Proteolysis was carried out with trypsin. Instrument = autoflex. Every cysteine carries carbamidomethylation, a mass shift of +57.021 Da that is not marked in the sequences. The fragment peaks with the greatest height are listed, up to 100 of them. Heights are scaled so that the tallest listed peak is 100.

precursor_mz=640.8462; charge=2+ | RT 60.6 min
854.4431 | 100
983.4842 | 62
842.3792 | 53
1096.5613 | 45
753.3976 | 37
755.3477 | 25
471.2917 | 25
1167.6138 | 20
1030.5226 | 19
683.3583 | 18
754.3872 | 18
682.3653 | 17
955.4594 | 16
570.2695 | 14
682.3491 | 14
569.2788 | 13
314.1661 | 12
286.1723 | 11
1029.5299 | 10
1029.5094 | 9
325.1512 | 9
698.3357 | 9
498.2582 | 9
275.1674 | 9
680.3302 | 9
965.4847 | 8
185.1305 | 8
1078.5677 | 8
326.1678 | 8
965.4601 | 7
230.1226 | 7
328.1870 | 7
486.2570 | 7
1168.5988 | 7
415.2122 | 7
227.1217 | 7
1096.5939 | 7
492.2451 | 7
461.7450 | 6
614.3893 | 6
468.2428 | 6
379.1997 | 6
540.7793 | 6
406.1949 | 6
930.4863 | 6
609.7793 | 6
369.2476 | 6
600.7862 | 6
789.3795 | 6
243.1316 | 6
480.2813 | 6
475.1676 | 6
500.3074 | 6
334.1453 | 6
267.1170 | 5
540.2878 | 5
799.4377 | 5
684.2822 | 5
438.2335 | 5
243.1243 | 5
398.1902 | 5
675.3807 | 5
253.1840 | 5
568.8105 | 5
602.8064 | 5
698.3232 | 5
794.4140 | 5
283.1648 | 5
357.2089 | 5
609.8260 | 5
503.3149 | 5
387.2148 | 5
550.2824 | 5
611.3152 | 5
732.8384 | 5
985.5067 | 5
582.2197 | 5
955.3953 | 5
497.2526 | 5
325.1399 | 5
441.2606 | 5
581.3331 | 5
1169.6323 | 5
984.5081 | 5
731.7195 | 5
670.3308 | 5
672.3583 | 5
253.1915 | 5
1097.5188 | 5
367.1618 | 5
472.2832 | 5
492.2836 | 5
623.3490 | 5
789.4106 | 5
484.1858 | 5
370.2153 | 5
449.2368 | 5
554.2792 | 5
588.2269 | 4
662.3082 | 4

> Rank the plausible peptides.
LALETALMYGAK (99%)

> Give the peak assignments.
275.17 is y3 | 438.23 is y4 | 569.28 is y5 | 682.37 is y6 | 753.40 is y7 | 854.44 is y8 | 983.48 is y9 | 492.25 is y9^2+ | 1096.56 is y10 | 1167.61 is y11 | 185.13 is b2 | 965.48 is y9-H2O | 1078.57 is y10-H2O | 581.33 is b6-H2O

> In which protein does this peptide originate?
Coagulation factor XIII A chain (F13A1, P00488), residues 493 to 504.

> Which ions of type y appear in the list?
y3, y4, y5, y6, y7, y8, y9, y10 and y11.

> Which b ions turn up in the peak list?
b2.